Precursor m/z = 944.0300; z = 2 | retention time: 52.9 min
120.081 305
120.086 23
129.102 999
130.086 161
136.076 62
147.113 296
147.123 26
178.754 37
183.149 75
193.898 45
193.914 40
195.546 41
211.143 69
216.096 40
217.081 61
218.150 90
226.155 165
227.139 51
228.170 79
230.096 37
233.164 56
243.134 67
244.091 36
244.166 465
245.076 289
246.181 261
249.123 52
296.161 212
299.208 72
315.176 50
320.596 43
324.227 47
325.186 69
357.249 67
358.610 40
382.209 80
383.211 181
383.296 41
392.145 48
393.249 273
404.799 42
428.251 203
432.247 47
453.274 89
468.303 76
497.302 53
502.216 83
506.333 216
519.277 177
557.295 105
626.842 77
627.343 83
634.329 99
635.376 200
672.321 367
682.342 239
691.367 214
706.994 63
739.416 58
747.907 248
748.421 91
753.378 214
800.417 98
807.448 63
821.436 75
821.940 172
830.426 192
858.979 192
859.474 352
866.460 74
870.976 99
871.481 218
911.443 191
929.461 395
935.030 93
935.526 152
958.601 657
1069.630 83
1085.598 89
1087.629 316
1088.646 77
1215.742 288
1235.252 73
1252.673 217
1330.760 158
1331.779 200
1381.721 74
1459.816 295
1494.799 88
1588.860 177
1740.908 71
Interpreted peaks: y(1) 147.113, y(2) 246.181, y(3) 393.249, y(4) 506.333, y(5) 635.376, y(8) 958.601, y(9) 1087.629, y(10) 1215.742, y(11) 1330.760, y(12) 1459.816, y(13) 1588.860, y(14)^2 858.979, b(3) 299.208, b(4) 428.251, b(5) 557.295, b(6) 672.321, b(7) 800.417, b(8) 929.461, b(11) 1252.673, b(11)^2 626.842, b(12) 1381.721, b(12)^2 691.367, b(13) 1494.799, b(13)^2 747.907, b(14)^2 821.436, b(15)^2 870.976, y(1)-H2O 129.102, y(1)-NH3 130.086, y(2)-H2O 228.170, y(9)-H2O 1069.630, b(8)-H2O 911.443, precursor-H2O^2 935.030, precursor-NH3^2 935.526, internal-PL-CO 183.149, internal-PL 211.143, internal-ED-CO 217.081, internal-IE 243.134, internal-ED 245.076, internal-PLI 324.227, internal-EPLI 453.274, internal-KEED 502.216, imm. F 120.081, b(11)^2 iso1 627.343, y(14)^2 iso1 859.474
Proposed peptide: GLKEEDKEPLIELFVK [0.99]
Elemental formula: C87H143N19O27 | Monoisotopic mass: 1886.0401 Da | Explained intensity: 67% | Bond coverage: 12 of 15 | Source protein: Chloride intracellular channel protein 4 (CLIC4, Q9Y696) | Protein's organism: Homo sapiens | Residues the ladder does not order: G1-L2, P9-I11

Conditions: Material from Homo sapiens was analysed. Fragmentation by HCD.